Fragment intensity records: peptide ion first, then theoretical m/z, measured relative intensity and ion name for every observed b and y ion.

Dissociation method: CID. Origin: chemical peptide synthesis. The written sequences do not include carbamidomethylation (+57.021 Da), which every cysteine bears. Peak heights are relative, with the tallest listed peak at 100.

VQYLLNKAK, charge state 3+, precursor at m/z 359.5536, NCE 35
228.134; 14 (b2)
287.190; 2 (y5^2)
343.732; 4 (y6^2)
346.245; 3 (y3)
391.198; 2 (b3)
425.263; 100 (y7^2)
460.288; 6 (y4)
465.774; 2 (b8^2)
489.293; 23 (y8^2)
504.282; 4 (b4)
573.372; 5 (y5)

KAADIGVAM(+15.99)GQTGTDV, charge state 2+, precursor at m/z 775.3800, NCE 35
271.176; 3 (b3)
334.161; 3 (y3)
386.203; 13 (b4)
391.182; 5 (y4)
492.230; 15 (y5)
499.287; 30 (b5)
529.769; 4 (b11^2)
556.309; 8 (b6)
580.292; 6 (b12^2)
608.803; 9 (b13^2)
620.289; 9 (y6)
655.377; 100 (b7)
659.327; 37 (b14^2)
677.310; 49 (y7)
716.840; 54 (b15^2)
726.414; 66 (b8)
824.345; 29 (y8)
873.450; 32 (b9)
895.383; 67 (y9)
930.471; 8 (b10)
994.451; 9 (y10)
1051.472; 35 (y11)
1058.530; 44 (b11)
1159.578; 23 (b12)
1164.557; 16 (y12)
1216.599; 10 (b13)
1279.583; 8 (y13)
1350.621; 1 (y14)

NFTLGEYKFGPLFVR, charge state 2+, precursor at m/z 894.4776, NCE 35
262.119; 3 (b2)
274.187; 2 (y2)
363.166; 7 (b3)
421.256; 7 (y3)
476.250; 1 (b4)
482.292; 1 (y8^2)
533.272; 2 (b5)
534.340; 2 (y4)
563.824; 2 (y9^2)
627.811; 9 (b11^2)
628.345; 4 (y10^2)
631.393; 22 (y5)
656.856; 16 (y11^2)
662.314; 8 (b6)
688.414; 78 (y6)
713.398; 29 (y12^2)
763.922; 68 (y13^2)
807.422; 10 (b14^2)
825.378; 8 (b7)
835.482; 100 (y7)
837.456; 25 (y14^2)
953.473; 7 (b8)
963.577; 52 (y8)
1100.541; 29 (b9)
1126.641; 64 (y9)
1157.563; 10 (b10)
1254.615; 1 (b11)
1255.683; 17 (y10)
1312.705; 68 (y11)
1367.699; 3 (b12)
1425.789; 20 (y12)
1514.768; 2 (b13)
1526.837; 11 (y13)
1613.836; 6 (b14)

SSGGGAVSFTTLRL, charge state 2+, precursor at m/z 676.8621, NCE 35
288.203; 11 (y2)
289.114; 2 (b4)
346.136; 1 (b5)
401.287; 6 (y3)
417.173; 7 (b6)
468.779; 1 (y8^2)
502.335; 14 (y4)
516.241; 19 (b7)
561.319; 4 (y11^2)
589.830; 5 (y12^2)
603.382; 28 (y5)
611.315; 74 (b13^2)
633.346; 4 (y13^2)
750.451; 30 (y6)
837.483; 100 (y7)
851.389; 5 (b10)
936.551; 40 (y8)
952.437; 2 (b11)
1007.588; 7 (y9)
1064.610; 5 (y10)
1065.521; 7 (b12)
1121.631; 3 (y11)
1178.653; 3 (y12)

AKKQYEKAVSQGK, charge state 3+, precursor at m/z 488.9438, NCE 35
200.139; 6 (b2)
204.134; 2 (y2)
228.650; 2 (b4^2)
328.234; 1 (b3)
359.216; 6 (y7^2)
374.703; 1 (b6^2)
419.225; 11 (y4)
438.751; 18 (b7^2)
456.293; 4 (b4)
474.269; 14 (b8^2)
505.269; 3 (y9^2)
518.293; 17 (y5)
523.803; 6 (b9^2)
567.319; 3 (b10^2)
569.299; 15 (y10^2)
589.330; 30 (y6)
619.356; 35 (b5)
631.349; 4 (b11^2)
633.346; 100 (y11^2)
659.859; 6 (b12^2)
697.394; 6 (y12^2)
717.425; 5 (y7)
748.399; 7 (b6)
846.468; 1 (y8)
1009.531; 2 (y9)

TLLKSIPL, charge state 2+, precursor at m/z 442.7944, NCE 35
215.139; 39 (b2)
229.155; 63 (y2)
279.186; 2 (y5^2)
328.223; 7 (b3)
328.721; 5 (b6^2)
335.729; 1 (y6^2)
342.239; 14 (y3)
377.247; 19 (b7^2)
392.271; 3 (y7^2)
456.318; 2 (b4)
543.350; 1 (b5)
557.366; 12 (y5)
656.434; 59 (b6)
670.450; 100 (y6)
783.534; 1 (y7)

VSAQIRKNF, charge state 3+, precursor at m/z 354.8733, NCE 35
166.086; 2 (y1)
187.108; 11 (b2)
339.208; 1 (y5^2)
403.238; 3 (y6^2)
438.756; 100 (y7^2)
482.272; 45 (y8^2)